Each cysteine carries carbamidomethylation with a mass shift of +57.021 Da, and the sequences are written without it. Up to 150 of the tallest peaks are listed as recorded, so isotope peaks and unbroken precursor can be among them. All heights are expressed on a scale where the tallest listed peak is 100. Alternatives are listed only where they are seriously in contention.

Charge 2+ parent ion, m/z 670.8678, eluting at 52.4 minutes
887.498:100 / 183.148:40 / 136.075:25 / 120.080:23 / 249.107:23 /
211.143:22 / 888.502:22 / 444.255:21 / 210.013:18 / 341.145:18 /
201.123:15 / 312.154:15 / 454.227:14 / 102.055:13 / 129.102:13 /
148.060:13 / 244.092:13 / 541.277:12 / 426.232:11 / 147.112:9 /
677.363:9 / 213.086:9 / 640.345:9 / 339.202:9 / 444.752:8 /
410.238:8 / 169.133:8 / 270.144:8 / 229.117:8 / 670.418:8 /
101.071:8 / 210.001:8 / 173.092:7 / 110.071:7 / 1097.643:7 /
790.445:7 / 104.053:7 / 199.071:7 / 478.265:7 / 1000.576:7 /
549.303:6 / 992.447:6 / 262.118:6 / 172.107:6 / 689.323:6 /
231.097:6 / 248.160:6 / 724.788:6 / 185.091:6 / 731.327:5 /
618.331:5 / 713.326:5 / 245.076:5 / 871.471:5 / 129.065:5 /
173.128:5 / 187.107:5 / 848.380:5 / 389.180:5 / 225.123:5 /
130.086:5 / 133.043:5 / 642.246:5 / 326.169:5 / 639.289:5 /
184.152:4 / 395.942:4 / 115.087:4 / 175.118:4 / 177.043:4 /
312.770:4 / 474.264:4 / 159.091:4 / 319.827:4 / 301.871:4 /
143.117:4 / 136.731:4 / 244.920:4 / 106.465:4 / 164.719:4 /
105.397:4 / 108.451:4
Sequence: AGDPLPLQAMVTK (99%)
PTMs: none; Molecular formula: C59H101N15O18S; Calculated mass: 1339.7170 Da; Error: +3.0 ppm; Intensity explained: 43%; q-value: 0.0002; Observed mass: 1339.721 Da; Stretches of unproven order: A1-G2, M10-V11
Peak assignments: a2 101.07 | immonium M 104.05 | b2 129.07 | y1-H2O 129.10 | y1-NH3 130.09 | y1 147.11 | b3 244.09 | y2 248.16 | internal DPL 326.17 | internal PLQ 339.20 | b4 341.15 | internal PLQA 410.24 | a5 426.23 | y8²⁺ 444.26 | y8²⁺+i 444.75 | b5 454.23 | y4 478.27 | internal PLQAM 541.28 | y5 549.30 | internal PLQAMV 640.35 | y6 677.36 | y7 790.45 | y8 887.50 | y8+i 888.50 | y9 1000.58 | y10 1097.64

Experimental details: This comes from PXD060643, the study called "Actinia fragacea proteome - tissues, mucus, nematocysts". Species: Actinia fragacea. Recorded for this sample: extract: SDT buffer protein extract, trypsin digest. Enzymatic digestion was performed using trypsin. The mass spectrometer used for acquisition was Q Exactive HF.